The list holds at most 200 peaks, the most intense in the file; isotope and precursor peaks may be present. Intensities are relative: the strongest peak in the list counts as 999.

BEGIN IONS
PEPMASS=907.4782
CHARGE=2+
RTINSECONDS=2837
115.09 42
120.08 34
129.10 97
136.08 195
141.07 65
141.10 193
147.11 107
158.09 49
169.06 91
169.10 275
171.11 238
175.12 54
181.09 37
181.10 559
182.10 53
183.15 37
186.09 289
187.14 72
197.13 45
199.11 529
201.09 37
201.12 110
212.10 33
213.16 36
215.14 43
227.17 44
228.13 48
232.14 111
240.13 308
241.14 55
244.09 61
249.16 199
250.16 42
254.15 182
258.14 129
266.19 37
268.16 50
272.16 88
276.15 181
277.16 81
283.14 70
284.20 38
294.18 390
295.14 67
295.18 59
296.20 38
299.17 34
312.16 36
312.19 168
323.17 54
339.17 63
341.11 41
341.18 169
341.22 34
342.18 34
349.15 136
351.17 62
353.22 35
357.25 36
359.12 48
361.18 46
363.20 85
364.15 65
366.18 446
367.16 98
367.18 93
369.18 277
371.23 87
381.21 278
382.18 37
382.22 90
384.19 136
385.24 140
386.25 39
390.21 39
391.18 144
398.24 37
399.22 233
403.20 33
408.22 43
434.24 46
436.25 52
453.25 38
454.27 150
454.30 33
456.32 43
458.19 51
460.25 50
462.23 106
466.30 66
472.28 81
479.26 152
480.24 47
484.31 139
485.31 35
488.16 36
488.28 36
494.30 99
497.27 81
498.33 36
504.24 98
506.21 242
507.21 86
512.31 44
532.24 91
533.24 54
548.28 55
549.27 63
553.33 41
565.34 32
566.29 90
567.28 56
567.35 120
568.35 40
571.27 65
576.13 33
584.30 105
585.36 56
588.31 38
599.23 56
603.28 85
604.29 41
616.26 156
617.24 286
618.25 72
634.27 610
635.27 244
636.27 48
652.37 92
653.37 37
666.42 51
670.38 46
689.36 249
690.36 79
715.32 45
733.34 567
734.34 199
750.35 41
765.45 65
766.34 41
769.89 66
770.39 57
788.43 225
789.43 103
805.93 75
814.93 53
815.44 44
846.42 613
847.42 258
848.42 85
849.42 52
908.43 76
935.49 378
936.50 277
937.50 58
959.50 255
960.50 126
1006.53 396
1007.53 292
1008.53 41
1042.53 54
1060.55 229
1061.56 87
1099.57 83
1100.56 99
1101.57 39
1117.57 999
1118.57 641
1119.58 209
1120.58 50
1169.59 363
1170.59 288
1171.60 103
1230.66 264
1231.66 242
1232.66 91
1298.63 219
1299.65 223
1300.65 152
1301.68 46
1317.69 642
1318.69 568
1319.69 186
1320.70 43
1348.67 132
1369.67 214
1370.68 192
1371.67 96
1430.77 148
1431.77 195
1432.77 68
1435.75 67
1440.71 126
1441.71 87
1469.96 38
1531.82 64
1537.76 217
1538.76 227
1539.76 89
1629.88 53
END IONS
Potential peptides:
#1 ANPTLSLGTILVQDDEK - 99%
Formula: C78H132N20O29
Mass error: -2.8 ppm
Backbone bonds with an ion: 15 of 16
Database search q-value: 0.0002
Ion assignments:
129.10  y1-H2O
147.11  y1
158.09  a2
169.06  b2-NH3
171.11  internal-LG
181.10  internal-PT-H2O
182.10  internal-PT-H2O isotope
186.09  b2
187.14  internal-TL-CO
197.13  internal-TL-H2O
199.11  internal-PT
201.12  internal-LS
212.10  internal-NP
213.16  internal-LV
215.14  internal-TL
227.17  internal-IL
228.13  internal-VQ
244.09  internal-QD
254.15  internal-LGT-H2O
258.14  y2-H2O
272.16  internal-LGT
276.15  y2
277.16  y2 isotope
283.14  b3
294.18  internal-PTL-H2O
295.18  internal-PTL-H2O isotope
312.19  internal-PTL
341.22  internal-LVQ
359.12  internal-QDD
366.18  b4-H2O
367.16  b4-NH3
367.18  b4-H2O isotope
371.23  internal-LSLG
384.19  b4
385.24  internal-LGTI
386.25  internal-LGTI isotope
391.18  y3
399.22  internal-PTLS
454.30  internal-ILVQ
458.19  internal-VQDD
479.26  b5-H2O
480.24  b5-NH3
488.16  internal-QDDE
497.27  b5
506.21  y4
507.21  y4 isotope
512.31  internal-PTLSL
566.29  b6-H2O
567.28  b6-NH3
584.30  b6
616.26  y5-H2O
617.24  y5-NH3
618.25  y5-NH3 isotope
634.27  y5
635.27  y5 isotope
636.27  y5 2nd isotope
715.32  y6-H2O
733.34  y6
734.34  y6 isotope
805.93  y15-H2O++
814.93  y15++
815.44  y15++ isotope
846.42  y7
847.42  y7 isotope
848.42  y7 2nd isotope
959.50  y8
960.50  y8 isotope
1042.53  y9-H2O
1060.55  y9
1061.56  y9 isotope
1099.57  y10-H2O
1100.56  y10-H2O isotope
1101.57  y10-H2O 2nd isotope
1117.57  y10
1118.57  y10 isotope
1119.58  y10 2nd isotope
1120.58  y10 3rd isotope
1230.66  y11
1231.66  y11 isotope
1232.66  y11 2nd isotope
1317.69  y12
1318.69  y12 isotope
1319.69  y12 2nd isotope
1320.70  y12 3rd isotope
1430.77  y13
1431.77  y13 isotope
1432.77  y13 2nd isotope
1531.82  y14

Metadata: The sample was prepared from Prevotella intermedia ATCC 25611 = DSM 20706. Sample conditions: strain: ATCC 25611; medium: brain-heart infusion and tryptic soy broth with hemin, vitamin K and cysteine; time: 24 h growth. Digest: trypsin. Instrument for these spectra: Orbitrap Fusion Lumos.